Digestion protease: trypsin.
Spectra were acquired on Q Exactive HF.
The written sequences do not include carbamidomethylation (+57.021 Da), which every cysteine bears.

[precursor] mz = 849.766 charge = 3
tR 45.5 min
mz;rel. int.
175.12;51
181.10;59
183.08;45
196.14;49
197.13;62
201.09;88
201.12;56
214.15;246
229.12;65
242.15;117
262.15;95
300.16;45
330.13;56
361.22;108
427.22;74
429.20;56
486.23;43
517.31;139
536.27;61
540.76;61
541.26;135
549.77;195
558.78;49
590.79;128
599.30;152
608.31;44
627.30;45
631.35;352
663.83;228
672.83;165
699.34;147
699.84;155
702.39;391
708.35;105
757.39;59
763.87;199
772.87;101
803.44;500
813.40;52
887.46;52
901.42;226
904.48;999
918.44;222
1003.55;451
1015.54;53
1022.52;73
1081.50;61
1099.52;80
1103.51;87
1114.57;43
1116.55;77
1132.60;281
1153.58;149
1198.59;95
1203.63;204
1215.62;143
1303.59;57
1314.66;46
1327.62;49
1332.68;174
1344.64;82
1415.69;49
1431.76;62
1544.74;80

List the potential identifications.
QIFDSRGNPTVEAEVTTANGVVSR - 99%

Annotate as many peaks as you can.
y1 (175.12), internal-EA-H2O (183.08), internal-EA (201.09), internal-TV (201.12), a2 (214.15), internal-VE (229.12), b2 (242.15), y2 (262.15), internal-VEA (300.16), internal-EAE (330.13), y3 (361.22), internal-PTVE (427.22), internal-VEAE (429.20), b4-H2O (486.23), y5 (517.31), b10-H2O^2+ (549.77), b10^2+ (558.78), b11-H2O^2+ (599.30), b11^2+ (608.31), internal-PTVEAE (627.30), y6 (631.35), b12-H2O^2+ (663.83), b12^2+ (672.83), b13-H2O^2+ (699.34), b13-NH3^2+ (699.84), y7 (702.39), b13^2+ (708.35), b14-H2O^2+ (763.87), b14^2+ (772.87), y8 (803.44), b15-H2O^2+ (813.40), y9-NH3 (887.46), b8-NH3 (901.42), y9 (904.48), b8 (918.44), y10 (1003.55), y20^2+ (1022.52), b10-NH3 (1099.52), b10 (1116.55), y11 (1132.60), y22^2+ (1153.58), b11-NH3 (1198.59), y12 (1203.63), b11 (1215.62), y13-H2O (1314.66), b12-NH3 (1327.62), y13 (1332.68), b12 (1344.64), b13 (1415.69), y14 (1431.76), b14 (1544.74)

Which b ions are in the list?
b2, b8, b10, b11, b12, b13 and b14.

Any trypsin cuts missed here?
1 (after R6).